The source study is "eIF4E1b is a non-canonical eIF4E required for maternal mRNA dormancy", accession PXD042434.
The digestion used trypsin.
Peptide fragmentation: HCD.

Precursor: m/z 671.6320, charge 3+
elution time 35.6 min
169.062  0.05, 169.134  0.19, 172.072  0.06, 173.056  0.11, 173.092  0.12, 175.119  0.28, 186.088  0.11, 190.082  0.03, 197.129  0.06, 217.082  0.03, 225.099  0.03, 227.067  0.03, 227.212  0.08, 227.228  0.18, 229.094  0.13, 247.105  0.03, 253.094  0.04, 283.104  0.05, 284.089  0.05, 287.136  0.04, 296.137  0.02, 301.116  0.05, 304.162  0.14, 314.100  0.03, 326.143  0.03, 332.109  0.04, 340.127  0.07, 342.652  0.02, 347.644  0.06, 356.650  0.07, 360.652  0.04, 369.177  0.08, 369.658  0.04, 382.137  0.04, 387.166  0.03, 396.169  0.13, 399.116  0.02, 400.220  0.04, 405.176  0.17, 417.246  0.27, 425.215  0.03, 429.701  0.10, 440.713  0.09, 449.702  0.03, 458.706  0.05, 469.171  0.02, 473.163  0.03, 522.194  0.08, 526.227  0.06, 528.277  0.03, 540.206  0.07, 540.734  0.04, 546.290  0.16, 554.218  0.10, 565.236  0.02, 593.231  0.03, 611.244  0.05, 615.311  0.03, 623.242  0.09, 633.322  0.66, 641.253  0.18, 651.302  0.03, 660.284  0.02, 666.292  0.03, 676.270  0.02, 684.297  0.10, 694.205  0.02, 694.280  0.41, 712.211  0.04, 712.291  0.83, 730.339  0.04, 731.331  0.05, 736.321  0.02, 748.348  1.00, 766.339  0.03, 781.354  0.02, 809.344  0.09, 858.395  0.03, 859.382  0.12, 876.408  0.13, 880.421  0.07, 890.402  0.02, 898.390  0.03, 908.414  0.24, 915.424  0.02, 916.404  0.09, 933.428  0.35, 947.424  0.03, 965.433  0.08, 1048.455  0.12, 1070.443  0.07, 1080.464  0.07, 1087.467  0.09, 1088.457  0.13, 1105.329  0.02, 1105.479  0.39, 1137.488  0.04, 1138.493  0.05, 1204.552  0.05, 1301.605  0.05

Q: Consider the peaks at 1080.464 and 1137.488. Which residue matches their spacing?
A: The gap is 57.024, which matches glycine (G), residue mass 57.021.

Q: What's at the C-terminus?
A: R (arginine).

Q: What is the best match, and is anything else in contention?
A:
- TAEDHSAPVGN(+0.98)GQDSELER (99%)

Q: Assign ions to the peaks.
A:
y1 +R 175.119
y2 +E 304.162
y3 +L 417.246
y4 +E 546.290
y5 +S 633.322
y6 +D 748.348
y7 +Q 876.408
y8 +G 933.428
y9 +N(+0.98) 1048.455
y10 +G 1105.479
y11 +V 1204.552
y12 +P 1301.605
y12^2 651.302
y14^2 +SA 730.339
b2 +TA 173.092
b5 +EDH 554.218
b6 +S 641.253
b7 +A 712.291
b7^2 356.650
b8 +P 809.344
b8^2 405.176
b9 +V 908.414
b10 +G 965.433
b11 +N(+0.98) 1080.464
b11^2 540.734
b12 +G 1137.488
y2-NH3 287.136
y3-NH3 400.220
y4-H2O 528.277
y5-H2O 615.311
y7-H2O 858.395
y7-NH3 859.382
y7-H2O^2 429.701
y8-H2O 915.424
y8-NH3 916.404
y8-NH3^2 458.706
y10-H2O 1087.467
y10-NH3 1088.457
b6-H2O 623.242
b7-H2O 694.280
b7-H2O^2 347.644
b8-H2O^2 396.169
b9-H2O 890.402
b10-H2O 947.424
a5 526.227
a7 684.297
a8 781.354
a9 880.421
internal PV-CO 169.134
internal GN(+0.98) 173.056
internal GQ 186.088
internal PV 197.129
internal SE 217.082
internal HS 225.099
internal DH 253.094
internal HSA 296.137
internal N(+0.98)GQ 301.116
internal DSE-H2O 314.100
internal DSE 332.109
internal DHS 340.127
internal PVGN(+0.98) 369.177
internal EDH 382.137
internal EDHS 469.171
b12 M+1 1138.493